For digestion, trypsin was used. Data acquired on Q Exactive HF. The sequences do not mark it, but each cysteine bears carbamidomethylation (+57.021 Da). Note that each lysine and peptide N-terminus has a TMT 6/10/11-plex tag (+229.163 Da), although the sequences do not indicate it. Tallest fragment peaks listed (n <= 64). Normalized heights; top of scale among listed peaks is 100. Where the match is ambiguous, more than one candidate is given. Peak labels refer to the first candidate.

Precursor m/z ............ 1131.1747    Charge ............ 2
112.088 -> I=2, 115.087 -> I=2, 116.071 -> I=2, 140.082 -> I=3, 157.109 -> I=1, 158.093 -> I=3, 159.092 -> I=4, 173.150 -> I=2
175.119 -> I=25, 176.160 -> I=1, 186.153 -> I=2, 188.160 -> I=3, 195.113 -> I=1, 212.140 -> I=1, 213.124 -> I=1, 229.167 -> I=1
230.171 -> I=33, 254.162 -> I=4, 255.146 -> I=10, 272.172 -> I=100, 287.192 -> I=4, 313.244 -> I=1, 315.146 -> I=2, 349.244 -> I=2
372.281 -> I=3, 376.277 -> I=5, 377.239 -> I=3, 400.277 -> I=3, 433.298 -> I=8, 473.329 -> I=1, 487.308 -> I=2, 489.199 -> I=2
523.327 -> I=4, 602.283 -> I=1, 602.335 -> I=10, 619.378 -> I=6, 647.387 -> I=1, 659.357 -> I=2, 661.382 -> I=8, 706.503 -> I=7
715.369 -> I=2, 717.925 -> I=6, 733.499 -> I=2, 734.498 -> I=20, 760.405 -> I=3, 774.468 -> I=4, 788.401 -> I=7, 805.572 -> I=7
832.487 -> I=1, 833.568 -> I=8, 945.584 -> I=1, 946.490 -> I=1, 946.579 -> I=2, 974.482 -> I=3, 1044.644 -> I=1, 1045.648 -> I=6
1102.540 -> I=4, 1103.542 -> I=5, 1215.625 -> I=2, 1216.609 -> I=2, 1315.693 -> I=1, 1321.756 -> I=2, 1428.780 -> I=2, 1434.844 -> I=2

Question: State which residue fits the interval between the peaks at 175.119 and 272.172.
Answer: The observed gap, 97.053, agrees with the residue mass of proline (P), 97.053.

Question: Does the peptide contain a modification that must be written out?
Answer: No modification to report.

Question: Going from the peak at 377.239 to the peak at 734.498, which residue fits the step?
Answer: Gap 357.259: lysine (K) with a TMT 6/10/11-plex tag, residue mass 357.258.

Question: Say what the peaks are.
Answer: {"175.12": "y1+ +R", "272.17": "y2+ +P", "1428.78": "y12+", "377.24": "b1+ +F", "734.50": "b2+ +K", "833.57": "b3+ +V", "1045.65": "b5+ +PD", "1321.76": "b7+ +FE", "661.38": "b7++", "1434.84": "b8+ +L", "717.93": "b8++", "774.47": "b9++ +L", "157.11": "y1-H2O+", "158.09": "y1-NH3+", "254.16": "y2-H2O+", "255.15": "y2-NH3+", "349.24": "a1+", "706.50": "a2+", "805.57": "a3+", "489.20": "int(PDFE)", "602.28": "int(PDFEL)", "715.37": "int(PDFELL)", "112.09": "imm R-NH3", "230.17": "cleaved tag"}

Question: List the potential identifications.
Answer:
#1 FKVPDFELLLLTDPR (0.99)
Probable second peptide in the scan: GLSDGEWQLVLNVWGK (2+, m/z 1130.14): y1+ 376.28, b2+ 400.28, y2+ 433.30, b3+ 487.31, b4+ 602.34, y3+ 619.38, b5+ 659.36, b6+ 788.40, y5+ 832.49, b7+ 974.48, y7+ 1044.64, b8+ 1102.54, b9+ 1215.63